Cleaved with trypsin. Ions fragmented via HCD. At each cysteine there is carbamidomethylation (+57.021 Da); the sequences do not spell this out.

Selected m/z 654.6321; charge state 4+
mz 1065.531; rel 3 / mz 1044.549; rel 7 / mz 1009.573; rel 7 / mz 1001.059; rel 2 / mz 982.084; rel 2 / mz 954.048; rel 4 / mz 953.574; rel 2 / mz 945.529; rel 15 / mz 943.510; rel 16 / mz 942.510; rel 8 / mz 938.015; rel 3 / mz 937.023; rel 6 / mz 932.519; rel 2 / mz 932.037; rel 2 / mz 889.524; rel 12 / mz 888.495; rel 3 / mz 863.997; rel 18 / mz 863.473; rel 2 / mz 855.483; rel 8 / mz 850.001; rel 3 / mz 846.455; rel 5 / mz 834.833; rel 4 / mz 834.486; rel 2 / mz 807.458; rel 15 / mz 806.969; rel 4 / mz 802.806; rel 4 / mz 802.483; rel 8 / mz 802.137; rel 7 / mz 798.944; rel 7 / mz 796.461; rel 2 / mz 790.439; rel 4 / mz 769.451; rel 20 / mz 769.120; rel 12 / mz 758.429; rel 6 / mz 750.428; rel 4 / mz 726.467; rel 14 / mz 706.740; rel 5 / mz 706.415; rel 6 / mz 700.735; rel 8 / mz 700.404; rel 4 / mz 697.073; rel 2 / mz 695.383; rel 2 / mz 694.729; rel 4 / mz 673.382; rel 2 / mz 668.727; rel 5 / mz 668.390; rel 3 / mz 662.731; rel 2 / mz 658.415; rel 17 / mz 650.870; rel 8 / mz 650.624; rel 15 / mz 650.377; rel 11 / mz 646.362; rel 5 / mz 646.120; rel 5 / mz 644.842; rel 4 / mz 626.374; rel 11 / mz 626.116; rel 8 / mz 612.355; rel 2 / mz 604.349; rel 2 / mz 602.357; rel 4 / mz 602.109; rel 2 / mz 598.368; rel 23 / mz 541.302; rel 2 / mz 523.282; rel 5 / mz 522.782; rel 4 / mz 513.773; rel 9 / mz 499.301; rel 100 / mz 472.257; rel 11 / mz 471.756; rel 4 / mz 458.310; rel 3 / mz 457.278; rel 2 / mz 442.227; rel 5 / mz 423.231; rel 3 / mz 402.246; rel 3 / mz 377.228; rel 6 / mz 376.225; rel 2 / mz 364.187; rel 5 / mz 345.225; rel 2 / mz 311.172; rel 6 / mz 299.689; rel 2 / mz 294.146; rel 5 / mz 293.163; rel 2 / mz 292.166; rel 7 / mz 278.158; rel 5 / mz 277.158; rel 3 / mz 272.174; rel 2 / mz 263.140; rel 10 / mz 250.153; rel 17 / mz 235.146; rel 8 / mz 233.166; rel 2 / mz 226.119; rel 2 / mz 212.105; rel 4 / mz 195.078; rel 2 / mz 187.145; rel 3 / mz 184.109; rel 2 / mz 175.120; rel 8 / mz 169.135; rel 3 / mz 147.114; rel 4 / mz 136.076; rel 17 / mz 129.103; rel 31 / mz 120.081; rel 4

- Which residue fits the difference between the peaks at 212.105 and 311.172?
  With a residue mass of 99.068, valine (V) matches the gap of 99.067.

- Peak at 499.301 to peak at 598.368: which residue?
  Gap: 99.067 | Match: valine (V) | Residue mass: 99.068

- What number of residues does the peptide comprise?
  21 residues long.

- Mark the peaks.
  175.120	y1
402.246	y3
499.301	y4
250.153	y4^2+
598.368	y5
299.689	y5^2+
726.467	y6
889.524	y7
769.120	y18^3+
802.137	y19^3+
834.486	y20^3+
626.116	y20^4+
212.105	b2
311.172	b3
807.458	b13^2+
863.997	b14^2+
945.529	b15^2+
1009.573	b16^2+
673.382	b16^3+
706.415	b17^3+
195.078	b2-NH3
293.163	b3-H2O
294.146	b3-NH3
798.944	b13-NH3^2+
855.483	b14-NH3^2+
937.023	b15-NH3^2+
1001.059	b16-NH3^2+
184.109	a2
650.377	parent-NH3^4+
226.119	int PQ
235.146	int YV-CO
263.140	int YV
277.158	int LY
292.166	int YK
376.225	int LYV
136.076	immonium Y
650.624	parent-NH3^4+ M+1
650.870	parent-NH3^4+ M+2
769.451	y18^3+ M+1

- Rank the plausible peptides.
  NPVTNKKHYRLYVIYKVPQVR
ID confidence: 0.99